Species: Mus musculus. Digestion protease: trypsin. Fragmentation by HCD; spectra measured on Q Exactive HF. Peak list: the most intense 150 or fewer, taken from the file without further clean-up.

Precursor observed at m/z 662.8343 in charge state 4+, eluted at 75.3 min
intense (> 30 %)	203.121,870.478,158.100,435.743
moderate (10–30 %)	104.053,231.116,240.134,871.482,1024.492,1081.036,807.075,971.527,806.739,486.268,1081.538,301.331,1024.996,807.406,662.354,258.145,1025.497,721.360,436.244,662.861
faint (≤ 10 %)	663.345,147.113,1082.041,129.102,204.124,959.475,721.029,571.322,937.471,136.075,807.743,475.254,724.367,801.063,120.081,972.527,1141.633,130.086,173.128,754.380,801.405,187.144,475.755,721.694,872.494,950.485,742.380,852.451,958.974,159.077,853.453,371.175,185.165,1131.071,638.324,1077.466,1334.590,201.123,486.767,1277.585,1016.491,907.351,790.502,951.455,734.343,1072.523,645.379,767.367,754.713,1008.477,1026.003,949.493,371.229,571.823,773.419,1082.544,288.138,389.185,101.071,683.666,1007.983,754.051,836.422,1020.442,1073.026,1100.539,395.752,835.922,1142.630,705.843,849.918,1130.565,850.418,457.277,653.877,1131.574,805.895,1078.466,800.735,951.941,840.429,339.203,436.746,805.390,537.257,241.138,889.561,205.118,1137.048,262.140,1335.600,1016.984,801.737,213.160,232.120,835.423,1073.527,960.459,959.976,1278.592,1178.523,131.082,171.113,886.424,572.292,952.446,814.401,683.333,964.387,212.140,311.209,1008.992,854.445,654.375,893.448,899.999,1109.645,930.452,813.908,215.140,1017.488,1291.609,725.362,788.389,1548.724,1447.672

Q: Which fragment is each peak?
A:
y1 +K 147.113
y2 +D 262.140
y6 773.419
y7 +P 870.478
y7^2+ 435.743
y8 +T 971.527
y8^2+ 486.268
y10 +GL 1141.633
y10^2+ 571.322
y15^2+ 893.448
y16^2+ +M 958.974
y17^2+ +M 1024.492
y17^3+ 683.333
y18^2+ +I 1081.036
y18^3+ 721.029
y19^2+ +V 1130.565
y19^3+ 754.051
y21^3+ +GT 806.739
b2 +MV 231.116
b3 +G 288.138
b4 +T 389.185
y1-18 129.102
y1-17 130.086
y18-17^2+ 1072.523
b4-18 371.175
a2 203.121
internal-GT-28 131.082
internal-GT 159.077
internal-GL 171.113
internal-TV-28 173.128
internal-VI-28 185.165
internal-LT-28 187.144
internal-TV 201.123
internal-VI 213.160
internal-LT 215.140
internal-VGT-18 240.134
internal-VGT 258.145
internal-GTVI 371.229
immonium Q 101.071
immonium M 104.053
a2 isotope 204.124
b2 isotope 232.120
internal-VGT-18 isotope 241.138
y7^2+ isotope 436.244
y7^2+ 2nd isotope 436.746
y8^2+ isotope 486.767
y10^2+ isotope 571.823
y17^3+ isotope 683.666
y18^3+ isotope 721.360
y18^3+ 2nd isotope 721.694
y19^3+ isotope 754.380
y19^3+ 2nd isotope 754.713
y21^3+ isotope 807.075
y21^3+ 2nd isotope 807.406
y21^3+ 3rd isotope 807.743
y7 isotope 871.482
y16^2+ isotope 959.475
y16^2+ 2nd isotope 959.976
y8 isotope 972.527
y17^2+ isotope 1024.996
y17^2+ 2nd isotope 1025.497
y17^2+ 3rd isotope 1026.003
y18-17^2+ isotope 1073.026
y18-17^2+ 2nd isotope 1073.527
y18^2+ isotope 1081.538
y18^2+ 2nd isotope 1082.041
y18^2+ 3rd isotope 1082.544
y19^2+ isotope 1131.071
y19^2+ 2nd isotope 1131.574
y10 isotope 1142.630

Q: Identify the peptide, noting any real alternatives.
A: MVGTVIMMRMNQDGLTPQQRVDK
How sure: almost certain, 99%

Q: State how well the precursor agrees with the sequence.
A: The deviation from the calculated m/z of 662.8339 is +0.5 ppm.

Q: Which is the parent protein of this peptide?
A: Hippocalcin-like protein 4 (Hpcal4, Q8BGZ1), residues 131 to 153.

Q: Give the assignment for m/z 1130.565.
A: m/z 1130.565: y19^2+, the last 19 residues (VIMMRMNQDGLTPQQRVDK), charge 2+.